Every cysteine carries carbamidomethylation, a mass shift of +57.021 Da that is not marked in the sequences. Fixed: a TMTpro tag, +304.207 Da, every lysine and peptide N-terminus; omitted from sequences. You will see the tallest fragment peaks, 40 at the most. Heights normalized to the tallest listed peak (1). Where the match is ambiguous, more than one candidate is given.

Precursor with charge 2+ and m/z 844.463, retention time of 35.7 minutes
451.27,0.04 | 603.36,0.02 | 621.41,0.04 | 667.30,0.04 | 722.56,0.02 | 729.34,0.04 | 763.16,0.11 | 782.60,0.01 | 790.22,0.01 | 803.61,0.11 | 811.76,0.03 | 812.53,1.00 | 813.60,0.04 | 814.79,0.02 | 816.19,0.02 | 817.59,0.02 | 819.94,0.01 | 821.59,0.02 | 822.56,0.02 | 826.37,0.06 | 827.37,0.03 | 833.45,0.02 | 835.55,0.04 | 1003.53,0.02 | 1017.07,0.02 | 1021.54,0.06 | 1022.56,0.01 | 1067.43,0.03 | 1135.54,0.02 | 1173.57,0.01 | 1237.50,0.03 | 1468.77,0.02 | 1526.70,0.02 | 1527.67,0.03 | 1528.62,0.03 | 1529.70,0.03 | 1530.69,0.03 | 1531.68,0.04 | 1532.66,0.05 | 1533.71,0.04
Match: TM[+15.9949]NPSSEGLK
Confidence: 65%
Neutral mass: 1686.911 Da
Matched peaks:
y1	451.27
y3-H2O	603.36
y3	621.41
b3	667.30
parent-H2O++	835.55
y7-H2O	1003.53
y7	1021.54
y7 13C	1022.56
b7	1067.43
b9	1237.50

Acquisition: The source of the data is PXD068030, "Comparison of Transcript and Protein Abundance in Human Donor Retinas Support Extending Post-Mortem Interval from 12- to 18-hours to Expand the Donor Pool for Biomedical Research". The sample derives from Homo sapiens. Experimental condition: material: retina (macular punch inferior to fovea); mixed in multiplex: post-mortem interval 12 h and 18 h, 7 donors; fraction: high pH fraction 23% acetonitrile. Proteolysis was carried out with trypsin. The mass spectrometer used was Orbitrap Eclipse, with CID as the fragmentation method. Fragments were measured at unit resolution, so match them within 0.5 m/z.